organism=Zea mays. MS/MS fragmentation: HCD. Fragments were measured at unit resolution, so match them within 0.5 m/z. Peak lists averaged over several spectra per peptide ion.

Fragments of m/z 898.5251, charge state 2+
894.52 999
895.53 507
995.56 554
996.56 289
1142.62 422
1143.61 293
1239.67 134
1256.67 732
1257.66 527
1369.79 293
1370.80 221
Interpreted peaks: {"y8": 894.52, "y11": 1256.67, "y9": 995.56, "y11+i": 1257.66, "y8+i": 895.53, "y10": 1142.62, "y12": 1369.79, "y10+i": 1143.61, "y9+i": 996.56, "y12+i": 1370.80, "y11-17": 1239.67}
Rank 1: ALELLNFTPINGKPIR
Confidence: 90%
Other contenders: none found
Chemical formula: C83H138N22O22
Calculated monoisotopic mass: 1795.0356 Da